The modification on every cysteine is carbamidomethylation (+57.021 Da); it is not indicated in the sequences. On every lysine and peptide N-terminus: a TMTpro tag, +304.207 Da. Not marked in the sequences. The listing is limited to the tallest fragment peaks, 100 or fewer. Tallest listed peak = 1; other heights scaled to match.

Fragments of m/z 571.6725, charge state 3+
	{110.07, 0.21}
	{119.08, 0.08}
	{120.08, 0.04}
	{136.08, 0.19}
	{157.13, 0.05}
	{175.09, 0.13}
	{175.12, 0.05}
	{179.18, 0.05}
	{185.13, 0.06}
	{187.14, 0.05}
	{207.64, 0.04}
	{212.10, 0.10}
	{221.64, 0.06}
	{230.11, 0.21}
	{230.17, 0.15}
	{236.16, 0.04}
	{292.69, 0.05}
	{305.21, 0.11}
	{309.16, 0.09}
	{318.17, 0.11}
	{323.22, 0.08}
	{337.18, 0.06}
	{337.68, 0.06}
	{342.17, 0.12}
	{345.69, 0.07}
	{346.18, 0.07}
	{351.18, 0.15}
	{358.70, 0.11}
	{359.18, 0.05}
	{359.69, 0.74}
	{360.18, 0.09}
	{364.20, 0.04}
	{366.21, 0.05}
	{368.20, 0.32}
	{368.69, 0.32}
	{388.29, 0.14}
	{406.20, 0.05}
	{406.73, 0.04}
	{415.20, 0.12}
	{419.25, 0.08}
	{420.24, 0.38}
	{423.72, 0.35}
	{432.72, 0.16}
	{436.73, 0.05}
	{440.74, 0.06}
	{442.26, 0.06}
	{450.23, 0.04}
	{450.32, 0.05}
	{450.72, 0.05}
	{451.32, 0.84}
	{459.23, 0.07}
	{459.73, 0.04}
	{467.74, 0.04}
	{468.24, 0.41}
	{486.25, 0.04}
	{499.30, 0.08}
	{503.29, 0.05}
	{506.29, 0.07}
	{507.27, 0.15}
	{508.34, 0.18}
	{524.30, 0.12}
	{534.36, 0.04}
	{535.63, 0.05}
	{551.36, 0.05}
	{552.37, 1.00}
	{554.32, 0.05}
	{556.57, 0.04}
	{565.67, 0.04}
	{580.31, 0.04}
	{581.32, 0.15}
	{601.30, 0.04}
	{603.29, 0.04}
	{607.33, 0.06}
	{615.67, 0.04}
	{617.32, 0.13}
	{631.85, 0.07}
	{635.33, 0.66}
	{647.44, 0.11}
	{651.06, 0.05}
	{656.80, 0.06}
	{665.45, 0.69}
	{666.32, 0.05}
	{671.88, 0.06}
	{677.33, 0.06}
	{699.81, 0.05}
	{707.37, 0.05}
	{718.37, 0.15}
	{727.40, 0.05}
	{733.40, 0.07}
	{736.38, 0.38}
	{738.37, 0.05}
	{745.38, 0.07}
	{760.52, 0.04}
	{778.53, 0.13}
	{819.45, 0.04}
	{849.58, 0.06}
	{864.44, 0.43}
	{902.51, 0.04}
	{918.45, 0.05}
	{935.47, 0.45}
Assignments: y1 +K 451.32; y2 +T 552.37; y3 +L 665.45; y4 +I 778.53; y5 +A 849.58; b1 +D 420.24; b2 +S 507.27; b3 +Q 635.33; b4 +T 736.38; b5 +Q 864.44; b6 +A 935.47; y2-H2O 534.36; y3-H2O 647.44; y4-H2O 760.52; b3-H2O 617.32; b4-H2O 718.37; b6-NH3 918.45; a3 607.33; precursor-H2O³⁺ 565.67; int AI-CO 157.13; int AI 185.13; int QT-H2O 212.10; int QT 230.11; cleaved tag 305.21
First choice: DSQTQAILTK, 99%
Modifications: only the fixed ones; Theoretical neutral mass: 1711.9965 Da; Bonds covered: 9 of 9; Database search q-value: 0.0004; From protein: COP9 signalosome complex subunit 1 (GPS1, Q13098); Residues: 239-248

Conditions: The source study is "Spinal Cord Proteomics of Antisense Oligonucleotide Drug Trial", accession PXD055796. Species of origin: Homo sapiens. Conditions of this sample: run type: fraction series; material: spinal cord tissue; extract: high-pH reversed-phase peptide fraction; fraction: 86. Digestion enzyme: trypsin. Fragmentation: HCD; instrument: Orbitrap Astral.